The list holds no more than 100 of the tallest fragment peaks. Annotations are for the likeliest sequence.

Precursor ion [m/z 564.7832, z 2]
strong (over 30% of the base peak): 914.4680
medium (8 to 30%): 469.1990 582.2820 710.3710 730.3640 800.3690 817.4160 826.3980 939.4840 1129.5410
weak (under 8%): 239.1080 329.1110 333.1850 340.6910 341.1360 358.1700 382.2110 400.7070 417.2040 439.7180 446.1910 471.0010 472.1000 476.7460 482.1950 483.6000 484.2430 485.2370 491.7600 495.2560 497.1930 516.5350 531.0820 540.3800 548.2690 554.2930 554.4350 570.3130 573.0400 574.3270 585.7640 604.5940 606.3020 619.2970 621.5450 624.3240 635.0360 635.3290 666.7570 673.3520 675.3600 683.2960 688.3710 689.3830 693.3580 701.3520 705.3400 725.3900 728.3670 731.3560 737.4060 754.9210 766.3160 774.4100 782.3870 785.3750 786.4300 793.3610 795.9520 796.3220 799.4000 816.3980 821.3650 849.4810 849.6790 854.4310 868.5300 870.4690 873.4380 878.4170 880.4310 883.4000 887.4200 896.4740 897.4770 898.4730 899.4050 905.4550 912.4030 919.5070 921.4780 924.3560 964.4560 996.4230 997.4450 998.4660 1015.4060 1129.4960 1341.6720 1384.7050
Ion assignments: y2 = 333.1850, y4 = 574.3270, y5 = 688.3710, y6 = 817.4160, y7 = 914.4680, b6 = 683.2960, y6-H2O = 799.4000, internal PENQ = 469.1990, internal ENQL = 485.2370, internal PENQL = 582.2820, internal PENQLK = 710.3710, y5+i = 689.3830
Match: DVPENQLKW
Conf.: 99%
Modified residues: none
Calculated monoisotopic mass: 1127.5611 Da
Error: -8.2 ppm
Species: Homo sapiens

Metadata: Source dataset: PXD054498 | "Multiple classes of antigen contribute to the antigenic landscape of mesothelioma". Material from Homo sapiens was analysed. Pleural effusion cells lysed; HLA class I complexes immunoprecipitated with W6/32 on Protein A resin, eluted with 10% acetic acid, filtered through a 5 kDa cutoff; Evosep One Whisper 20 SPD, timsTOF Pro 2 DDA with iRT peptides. Sample details: material: pleural effusion cells; clinical group: epithelioid malignant pleural mesothelioma; extract: HLA class I peptides (W6/32 immunoprecipitation). Keep in mind that nobody digested this sample with a protease before measuring it. Note that the instrument was Bruker Daltonics timsTOF series.